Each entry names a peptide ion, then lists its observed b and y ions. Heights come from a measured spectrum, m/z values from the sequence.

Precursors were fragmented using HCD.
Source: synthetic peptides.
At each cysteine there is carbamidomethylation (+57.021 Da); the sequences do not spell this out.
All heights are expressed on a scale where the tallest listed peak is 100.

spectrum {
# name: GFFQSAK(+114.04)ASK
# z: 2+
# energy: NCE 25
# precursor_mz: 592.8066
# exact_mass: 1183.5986
	147.113 (7%) = y1
	205.097 (22%) = b2
	234.145 (13%) = y2
	305.182 (16%) = y3
	352.166 (19%) = b3
	417.227 (7%) = y7²⁺
	480.224 (8%) = b4
	490.762 (86%) = y8²⁺
	547.320 (15%) = y4
	564.296 (11%) = y9²⁺
	567.256 (6%) = b5
	618.357 (28%) = y5
	638.293 (4%) = b6
	705.389 (100%) = y6
	833.448 (54%) = y7
	880.431 (10%) = b7
	951.468 (7%) = b8
	980.516 (39%) = y8
	1038.500 (6%) = b9
}

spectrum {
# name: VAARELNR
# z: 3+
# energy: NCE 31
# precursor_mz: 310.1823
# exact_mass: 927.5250
	171.113 (2%) = b2
	175.119 (23%) = y1
	289.162 (4%) = y2
	344.198 (3%) = y5²⁺
	379.717 (25%) = y6²⁺
	402.246 (7%) = y3
	415.236 (100%) = y7²⁺
	531.289 (13%) = y4
}

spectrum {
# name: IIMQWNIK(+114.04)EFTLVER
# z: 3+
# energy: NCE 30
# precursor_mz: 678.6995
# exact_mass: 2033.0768
	175.119 (27%) = y1
	227.175 (78%) = b2
	304.162 (24%) = y2
	403.230 (41%) = y3
	516.314 (39%) = y4
	568.309 (31%) = y8²⁺
	617.362 (66%) = y5
	624.851 (17%) = y9²⁺
	681.872 (14%) = y10²⁺
	764.430 (76%) = y6
	774.912 (49%) = y11²⁺
	786.397 (13%) = b6
	838.941 (12%) = y12²⁺
	893.473 (100%) = y7
	899.481 (11%) = b7
	904.462 (73%) = y13²⁺
	961.004 (20%) = y14²⁺
	1135.611 (59%) = y8
	1248.695 (18%) = y9
	1362.738 (21%) = y10
	1548.817 (13%) = y11
}

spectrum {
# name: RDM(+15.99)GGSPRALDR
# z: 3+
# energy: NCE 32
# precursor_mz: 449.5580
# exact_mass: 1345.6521
	175.119 (100%) = y1
	210.089 (3%) = b3²⁺
	238.600 (4%) = b4²⁺
	267.110 (3%) = b5²⁺
	272.135 (17%) = b2
	290.146 (5%) = y2
	310.626 (1%) = b6²⁺
	364.214 (18%) = y6²⁺
	403.230 (10%) = y3
	436.241 (6%) = y8²⁺
	437.203 (5%) = b8²⁺
	464.752 (27%) = y9²⁺
	472.722 (2%) = b9²⁺
	474.267 (29%) = y4
	476.192 (5%) = b4
	529.264 (8%) = b10²⁺
	533.214 (7%) = b5
	538.269 (9%) = y10²⁺
	586.777 (41%) = b11²⁺
	595.783 (19%) = y11²⁺
	620.246 (14%) = b6
}

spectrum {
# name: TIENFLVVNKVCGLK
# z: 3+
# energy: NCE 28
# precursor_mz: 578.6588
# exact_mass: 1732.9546
	147.113 (3%) = y1
	215.139 (18%) = b2
	317.218 (2%) = y3
	344.182 (1%) = b3
	458.225 (1%) = b4
	459.266 (3%) = y8²⁺
	477.249 (3%) = y4
	508.800 (4%) = y9²⁺
	565.342 (6%) = y10²⁺
	576.317 (3%) = y5
	638.876 (8%) = y11²⁺
	695.897 (14%) = y12²⁺
	704.412 (2%) = y6
	760.419 (100%) = y13²⁺
	816.961 (5%) = y14²⁺
	818.455 (7%) = y7
	917.524 (11%) = y8
	1016.592 (8%) = y9
	1129.676 (3%) = y10
}

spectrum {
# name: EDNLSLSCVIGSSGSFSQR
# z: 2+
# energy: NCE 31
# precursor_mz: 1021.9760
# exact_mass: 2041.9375
	175.119 (8%) = y1
	245.077 (6%) = b2
	303.178 (4%) = y2
	359.120 (29%) = b3
	390.210 (9%) = y3
	472.204 (8%) = b4
	537.278 (6%) = y4
	559.236 (8%) = b5
	624.310 (6%) = y5
	672.320 (5%) = b6
	681.331 (15%) = y6
	759.352 (4%) = b7
	768.363 (22%) = y7
	855.396 (18%) = y8
	912.417 (100%) = y9
	1018.451 (1%) = b9
	1025.501 (52%) = y10
	1124.569 (17%) = y11
	1131.535 (1%) = b10
	1284.600 (19%) = y12
	1371.632 (37%) = y13
	1484.716 (9%) = y14
	1571.748 (10%) = y15
}

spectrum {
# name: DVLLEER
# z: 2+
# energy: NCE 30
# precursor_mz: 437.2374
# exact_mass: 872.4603
	175.119 (17%) = y1
	215.103 (36%) = b2
	304.162 (23%) = y2
	328.187 (7%) = b3
	330.190 (3%) = y5²⁺
	433.204 (35%) = y3
	546.288 (63%) = y4
	659.372 (100%) = y5
}

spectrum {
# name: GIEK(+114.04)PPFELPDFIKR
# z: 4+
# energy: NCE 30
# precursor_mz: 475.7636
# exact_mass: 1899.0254
	171.113 (24%) = b2
	175.119 (10%) = y1
	259.154 (1%) = y6³⁺
	271.650 (2%) = b4²⁺
	282.187 (7%) = y4²⁺
	300.155 (3%) = b3
	303.214 (6%) = y2
	320.177 (5%) = b5²⁺
	339.700 (1%) = y5²⁺
	368.703 (1%) = b6²⁺
	388.227 (82%) = y6²⁺
	416.298 (6%) = y3
	421.236 (7%) = y10³⁺
	444.769 (23%) = y7²⁺
	453.587 (27%) = y11³⁺
	509.290 (6%) = y8²⁺
	534.300 (6%) = y12³⁺
	542.293 (10%) = b4
	563.366 (24%) = y4
	577.314 (2%) = y13³⁺
	582.824 (11%) = y9²⁺
	631.351 (34%) = y10²⁺
	639.346 (6%) = b5
	678.393 (19%) = y5
	679.877 (100%) = y11²⁺
	775.446 (98%) = y6
	888.530 (13%) = y7
	1012.510 (1%) = b8
	1017.573 (10%) = y8
	1164.641 (5%) = y9
	1261.694 (2%) = y10
}